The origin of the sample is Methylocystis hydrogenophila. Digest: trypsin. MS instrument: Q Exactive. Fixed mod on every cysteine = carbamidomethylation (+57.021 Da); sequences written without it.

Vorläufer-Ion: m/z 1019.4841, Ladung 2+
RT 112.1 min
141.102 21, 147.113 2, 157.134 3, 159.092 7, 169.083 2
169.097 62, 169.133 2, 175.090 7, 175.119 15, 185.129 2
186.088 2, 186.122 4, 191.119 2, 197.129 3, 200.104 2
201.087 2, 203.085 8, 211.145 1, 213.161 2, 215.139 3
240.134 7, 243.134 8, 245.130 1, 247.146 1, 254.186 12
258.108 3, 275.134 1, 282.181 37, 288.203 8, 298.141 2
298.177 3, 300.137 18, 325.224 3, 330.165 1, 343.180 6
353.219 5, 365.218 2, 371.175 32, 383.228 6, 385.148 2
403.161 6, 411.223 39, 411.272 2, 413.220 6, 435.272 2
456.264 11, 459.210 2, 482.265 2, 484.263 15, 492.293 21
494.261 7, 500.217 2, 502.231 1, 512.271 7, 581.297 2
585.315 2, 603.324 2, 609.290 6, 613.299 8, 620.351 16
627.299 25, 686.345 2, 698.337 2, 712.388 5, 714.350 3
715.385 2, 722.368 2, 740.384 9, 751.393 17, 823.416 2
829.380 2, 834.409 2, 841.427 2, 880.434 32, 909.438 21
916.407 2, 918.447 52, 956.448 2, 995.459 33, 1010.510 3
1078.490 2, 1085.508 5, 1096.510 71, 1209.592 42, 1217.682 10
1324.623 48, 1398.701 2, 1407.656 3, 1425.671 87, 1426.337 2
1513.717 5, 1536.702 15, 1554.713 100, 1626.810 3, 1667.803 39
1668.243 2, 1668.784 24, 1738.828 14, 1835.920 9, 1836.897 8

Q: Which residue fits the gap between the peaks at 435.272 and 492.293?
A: The step is 57.021; glycine (G) has residue mass 57.021 and matches it.

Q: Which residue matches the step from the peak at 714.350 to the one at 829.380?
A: A gap of 115.030 fits aspartate (D), residue mass 115.027.

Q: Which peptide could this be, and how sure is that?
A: MAPAIETDLTDEMQGFLR
Confidence in the match: very high, 99%

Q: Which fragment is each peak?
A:
  141.10 int AP-CO
  157.13 int AI-CO
  169.10 int AP
  175.09 a2
  175.12 y1
  185.13 int AI
  186.09 int QG
  197.13 int LT-H2O
  203.09 b2
  215.14 int LT
  240.13 int APA
  243.13 int IE
  282.18 int PAI
  288.20 y2
  300.14 b3
  330.17 int TDL
  343.18 a4
  353.22 int APAI
  371.18 b4
  411.22 int PAIE
  435.27 y3
  456.26 a5
  459.21 int IETD
  484.26 b5
  492.29 y4
  512.27 int PAIET
  603.32 y5-NH3
  613.30 b6
  620.35 y5
  627.30 int PAIETD
  714.35 b7
  751.39 y6
  829.38 b8
  834.41 y14(2+)
  880.43 y7
  909.44 y16-H2O(2+)
  918.45 y16(2+)
  995.46 y8
  1078.49 y9-H2O
  1096.51 y9
  1209.59 y10
  1324.62 y11
  1407.66 y12-H2O
  1425.67 y12
  1536.70 y13-H2O
  1554.71 y13
  1667.80 y14
  1738.83 y15

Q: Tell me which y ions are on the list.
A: y1, y2, y3, y4, y5, y6, y7, y8, y9, y10, y11, y12, y13, y14, y15 and y16.

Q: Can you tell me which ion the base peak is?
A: Ion: y13. m/z: 1554.713. Corresponds to the last 13 residues (ETDLTDEMQGFLR), charge 1+.